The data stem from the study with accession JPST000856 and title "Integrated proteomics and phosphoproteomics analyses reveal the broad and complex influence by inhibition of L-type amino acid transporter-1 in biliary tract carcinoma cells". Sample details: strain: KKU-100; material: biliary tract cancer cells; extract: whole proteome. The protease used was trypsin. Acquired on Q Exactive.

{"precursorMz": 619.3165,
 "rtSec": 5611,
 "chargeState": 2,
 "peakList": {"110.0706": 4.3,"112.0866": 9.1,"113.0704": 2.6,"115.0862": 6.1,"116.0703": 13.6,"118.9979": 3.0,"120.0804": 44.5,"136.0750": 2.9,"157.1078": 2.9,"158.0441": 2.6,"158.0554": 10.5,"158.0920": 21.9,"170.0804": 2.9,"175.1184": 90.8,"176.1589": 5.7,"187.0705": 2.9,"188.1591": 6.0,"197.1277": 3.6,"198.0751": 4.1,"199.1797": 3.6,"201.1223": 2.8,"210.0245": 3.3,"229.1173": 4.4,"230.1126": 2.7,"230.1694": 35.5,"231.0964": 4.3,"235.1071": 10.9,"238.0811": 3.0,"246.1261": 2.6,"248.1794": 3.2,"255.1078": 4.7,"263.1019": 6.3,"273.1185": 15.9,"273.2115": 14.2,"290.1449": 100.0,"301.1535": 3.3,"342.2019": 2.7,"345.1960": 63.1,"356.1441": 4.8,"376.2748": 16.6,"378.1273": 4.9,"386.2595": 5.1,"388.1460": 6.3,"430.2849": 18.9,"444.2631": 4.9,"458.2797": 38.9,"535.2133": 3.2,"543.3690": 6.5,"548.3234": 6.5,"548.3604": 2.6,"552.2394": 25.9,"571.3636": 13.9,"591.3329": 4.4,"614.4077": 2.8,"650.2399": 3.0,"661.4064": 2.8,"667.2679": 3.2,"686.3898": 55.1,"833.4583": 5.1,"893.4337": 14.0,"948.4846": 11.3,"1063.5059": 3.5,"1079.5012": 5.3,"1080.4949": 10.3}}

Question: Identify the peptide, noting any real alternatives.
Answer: [TMT6plex]-DLIDFDDR
Chance of being right: 0.99
Not ruled out: none found

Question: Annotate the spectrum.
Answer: 112.0866: Imm-R-NH3, 120.0804: Imm-F, 157.1078: y(1)-H2O, 158.0920: y(1)-NH3, 175.1184: y(1), 201.1223: int(ID-CO), 229.1173: int(ID), 230.1694: intact tag, 235.1071: int(DF-CO), 263.1019: int(DF), 273.1185: y(2)-NH3, 290.1449: y(2), 342.2019: int(LID), 345.1960: b(1), 378.1273: int(DFD), 388.1460: y(3)-NH3, 430.2849: a(2), 458.2797: b(2), 535.2133: y(4)-NH3, 543.3690: a(3), 552.2394: y(4), 571.3636: b(3), 650.2399: y(5)-NH3, 667.2679: y(5), 686.3898: b(4), 833.4583: b(5), 893.4337: y(7), 948.4846: b(6), 1063.5059: b(7)

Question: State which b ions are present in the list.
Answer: b1, b2, b3, b4, b5, b6 and b7.

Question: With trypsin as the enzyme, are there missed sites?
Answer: No missed sites.